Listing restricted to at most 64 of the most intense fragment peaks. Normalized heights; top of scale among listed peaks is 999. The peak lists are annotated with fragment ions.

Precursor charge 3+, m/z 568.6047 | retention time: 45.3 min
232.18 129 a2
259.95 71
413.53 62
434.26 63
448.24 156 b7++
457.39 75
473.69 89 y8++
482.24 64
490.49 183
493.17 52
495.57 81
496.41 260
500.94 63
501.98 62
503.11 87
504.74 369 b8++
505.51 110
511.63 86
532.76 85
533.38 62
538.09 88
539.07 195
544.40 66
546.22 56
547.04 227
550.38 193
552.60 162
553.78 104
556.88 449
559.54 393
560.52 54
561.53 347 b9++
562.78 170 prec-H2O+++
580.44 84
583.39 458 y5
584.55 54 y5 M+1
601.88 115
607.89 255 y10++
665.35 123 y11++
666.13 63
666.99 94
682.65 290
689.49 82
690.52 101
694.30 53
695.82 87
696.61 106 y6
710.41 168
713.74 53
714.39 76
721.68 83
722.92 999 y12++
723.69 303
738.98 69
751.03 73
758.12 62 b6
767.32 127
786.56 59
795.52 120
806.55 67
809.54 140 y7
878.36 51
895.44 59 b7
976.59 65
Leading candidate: C(+57.02)VDDHMHLIPTMTK(+6.02) (99%)
Elemental formula: C65[13C]6H116N20O22S3
Calculated mass: 1702.7936 Da
Intensity explained: 38%
Species: Mus musculus
Residues whose order the peaks leave open: C1-V2, H5-M6, P10-K14

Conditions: Origin (species): Mus musculus. Conditions of this sample: strain: TtT/GF; material: cultured cells; silac mix: vehicle (light) and SB431542 TGFβ receptor I inhibitor (heavy); fraction: fraction 24. Digestion enzyme: trypsin. Instrument for these spectra: LTQ Orbitrap. Expect fragment mass errors of up to 0.5 m/z.